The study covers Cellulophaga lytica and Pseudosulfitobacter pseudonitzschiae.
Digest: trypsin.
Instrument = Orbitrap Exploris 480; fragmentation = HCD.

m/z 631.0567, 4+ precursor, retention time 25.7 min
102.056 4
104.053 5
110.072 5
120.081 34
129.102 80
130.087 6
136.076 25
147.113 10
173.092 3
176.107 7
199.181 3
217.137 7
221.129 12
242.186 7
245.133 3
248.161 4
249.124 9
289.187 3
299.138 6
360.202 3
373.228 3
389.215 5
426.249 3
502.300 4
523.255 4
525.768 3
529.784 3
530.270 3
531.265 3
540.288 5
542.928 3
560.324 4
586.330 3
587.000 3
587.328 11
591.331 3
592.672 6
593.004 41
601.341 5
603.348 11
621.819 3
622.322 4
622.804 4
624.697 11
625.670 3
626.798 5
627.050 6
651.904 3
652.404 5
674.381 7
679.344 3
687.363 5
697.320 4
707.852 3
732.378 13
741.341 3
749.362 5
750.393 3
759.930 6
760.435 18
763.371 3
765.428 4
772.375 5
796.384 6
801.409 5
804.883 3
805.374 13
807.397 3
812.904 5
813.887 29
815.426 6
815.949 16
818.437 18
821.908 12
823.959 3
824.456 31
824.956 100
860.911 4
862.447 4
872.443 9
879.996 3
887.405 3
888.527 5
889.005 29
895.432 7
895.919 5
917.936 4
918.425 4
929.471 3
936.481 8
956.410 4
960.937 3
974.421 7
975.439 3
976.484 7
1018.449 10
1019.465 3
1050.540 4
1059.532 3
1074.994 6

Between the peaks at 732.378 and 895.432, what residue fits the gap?
Difference 163.054, in line with tyrosine (Y) (residue mass 163.063).

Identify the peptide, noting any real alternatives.
KMLLDMYPQRDAEENFNHAAK
Certainty: very high, 99%

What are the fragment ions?
m/z 129.10: y1-H2O
m/z 120.08: immonium F
m/z 813.89: y14++
m/z 136.08: immonium Y
m/z 805.37: y14-NH3++
m/z 732.38: b6
m/z 147.11: y1
m/z 1018.45: y17++
m/z 895.43: b7
m/z 796.38: b13++
m/z 627.05: precursor-NH3++++ M+1
m/z 130.09: y1-NH3
m/z 1074.99: y18++
m/z 104.05: immonium M
m/z 110.07: immonium H
m/z 626.80: precursor-NH3++++
m/z 601.34: b5
m/z 540.29: y5
m/z 687.36: y6
m/z 801.41: y7
m/z 523.26: y5-NH3
m/z 917.94: b15++
m/z 860.91: b14++
m/z 102.06: immonium E
m/z 960.94: y16++
m/z 426.25: y4
m/z 542.93: y14+++
m/z 531.27: b13+++
m/z 804.88: y14-H2O++
m/z 289.19: y3
m/z 373.23: b3
Another precursor seems to contribute: FTVEGHTDSVGSATLNQK (3+), giving b2 249.12, y3 389.22, y4 502.30, y5 603.35, y6 674.38, y8 818.44, b9 974.42